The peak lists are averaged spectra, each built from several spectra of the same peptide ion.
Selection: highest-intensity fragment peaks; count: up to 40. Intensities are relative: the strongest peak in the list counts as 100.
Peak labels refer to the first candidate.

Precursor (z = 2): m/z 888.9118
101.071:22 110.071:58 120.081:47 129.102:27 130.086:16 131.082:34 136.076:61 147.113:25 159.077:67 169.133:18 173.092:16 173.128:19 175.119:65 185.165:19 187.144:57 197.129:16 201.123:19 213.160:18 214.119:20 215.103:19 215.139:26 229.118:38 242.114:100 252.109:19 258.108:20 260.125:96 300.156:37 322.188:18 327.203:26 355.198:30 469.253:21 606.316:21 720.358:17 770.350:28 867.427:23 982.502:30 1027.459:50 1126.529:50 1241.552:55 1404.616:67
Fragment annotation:
175.119 y1 +R
322.188 y2 +F
469.253 y3 +F
606.316 y4 +H
720.358 y5 +N
867.427 y6 +F
1027.459 y7 +C[+57.0215]
1126.529 y8 +V
1241.552 y9 +D
1404.616 y10 +Y
159.077 b2 +SA
260.125 b3 +T
242.114 b3-18
355.198 b4-18
131.082 a2
173.092 int AT
187.144 int TI-28
197.129 int TI-18
215.103 int DV
215.139 int TI
252.109 int NH
110.071 imm(H)
120.081 imm(F)
136.076 imm(Y)
Candidates, best first:
1. SATIYDVC[+57.0215]FNHFFR 99%
Chemical formula: C82H113N21O22S
Theoretical neutral mass: 1775.8090 Da
Matched intensity: 73%
Backbone bonds with an ion: 12 of 13
Residues whose order the peaks leave open: S1-A2

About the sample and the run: Species of origin: Escherichia coli. The spectra were recorded with HCD fragmentation.